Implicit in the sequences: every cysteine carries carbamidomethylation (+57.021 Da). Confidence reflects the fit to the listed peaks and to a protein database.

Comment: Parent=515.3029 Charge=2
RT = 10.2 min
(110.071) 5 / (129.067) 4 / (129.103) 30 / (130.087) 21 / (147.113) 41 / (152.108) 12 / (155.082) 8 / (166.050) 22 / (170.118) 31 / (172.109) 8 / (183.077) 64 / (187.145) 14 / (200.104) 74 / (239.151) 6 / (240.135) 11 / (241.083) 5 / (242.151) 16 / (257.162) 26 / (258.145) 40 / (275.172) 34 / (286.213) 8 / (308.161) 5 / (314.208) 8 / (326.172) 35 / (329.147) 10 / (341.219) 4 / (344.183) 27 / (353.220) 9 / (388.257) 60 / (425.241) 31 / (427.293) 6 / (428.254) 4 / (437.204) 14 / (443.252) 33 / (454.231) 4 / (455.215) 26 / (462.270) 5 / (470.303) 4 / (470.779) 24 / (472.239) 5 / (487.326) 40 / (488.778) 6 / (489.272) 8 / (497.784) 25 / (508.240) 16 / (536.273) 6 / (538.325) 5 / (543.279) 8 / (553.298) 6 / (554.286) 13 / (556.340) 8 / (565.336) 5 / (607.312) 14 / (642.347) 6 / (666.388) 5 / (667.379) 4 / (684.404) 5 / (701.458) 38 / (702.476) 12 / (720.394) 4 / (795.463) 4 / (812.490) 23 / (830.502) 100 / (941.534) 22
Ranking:
#1 AQEK(+86.04)VLQK: strong
Chemical formula: C45H80N12O15 | Calculated monoisotopic mass: 1028.5866 Da | Precursor error: +4.5 ppm | Matched intensity: 73% | Backbone bonds with an ion: 6 of 7 | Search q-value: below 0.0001
Fragment assignments:
(110.071) 5 [unassigned] / (129.067) 4 [unassigned] / (129.103) 30 [y1-H2O] / (130.087) 21 [y1-NH3] / (147.113) 41 [y1] / (152.108) 12 [unassigned] / (155.082) 8 [unassigned] / (166.050) 22 [unassigned] / (170.118) 31 [unassigned] / (172.109) 8 [a2] / (183.077) 64 [b2-NH3] / (187.145) 14 [unassigned] / (200.104) 74 [b2] / (239.151) 6 [unassigned] / (240.135) 11 [unassigned] / (241.083) 5 [unassigned] / (242.151) 16 [int LQ] / (257.162) 26 [y2-H2O] / (258.145) 40 [y2-NH3] / (275.172) 34 [y2] / (286.213) 8 [int K(+86.04)V-CO] / (308.161) 5 [unassigned] / (314.208) 8 [int K(+86.04)V] / (326.172) 35 [int EK(+86.04)-H2O] / (329.147) 10 [b3] / (341.219) 4 [int VLQ] / (344.183) 27 [int EK(+86.04)] / (353.220) 9 [unassigned] / (388.257) 60 [y3] / (425.241) 31 [int EK(+86.04)V-H2O] / (427.293) 6 [int K(+86.04)VL] / (428.254) 4 [unassigned] / (437.204) 14 [unassigned] / (443.252) 33 [int EK(+86.04)V] / (454.231) 4 [int QEK(+86.04)-H2O] / (455.215) 26 [unassigned] / (462.270) 5 [unassigned] / (470.303) 4 [y4-NH3] / (470.779) 24 [y7-H2O²⁺] / (472.239) 5 [int QEK(+86.04)] / (487.326) 40 [y4] / (488.778) 6 [unassigned] / (489.272) 8 [unassigned] / (497.784) 25 [unassigned] / (508.240) 16 [unassigned] / (536.273) 6 [unassigned] / (538.325) 5 [unassigned] / (543.279) 8 [b4] / (553.298) 6 [unassigned] / (554.286) 13 [unassigned] / (556.340) 8 [int EK(+86.04)VL] / (565.336) 5 [unassigned] / (607.312) 14 [unassigned] / (642.347) 6 [b5] / (666.388) 5 [unassigned] / (667.379) 4 [unassigned] / (684.404) 5 [unassigned] / (701.458) 38 [y5] / (702.476) 12 [unassigned] / (720.394) 4 [unassigned] / (795.463) 4 [unassigned] / (812.490) 23 [y6-H2O] / (830.502) 100 [y6] / (941.534) 22 [y7-NH3]

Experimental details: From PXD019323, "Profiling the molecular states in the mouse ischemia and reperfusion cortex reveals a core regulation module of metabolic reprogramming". The biological source of the sample is Mus musculus. The protein sample was treated with trypsin for digestion. Fragmentation was carried out by HCD, with Q Exactive Plus as the instrument.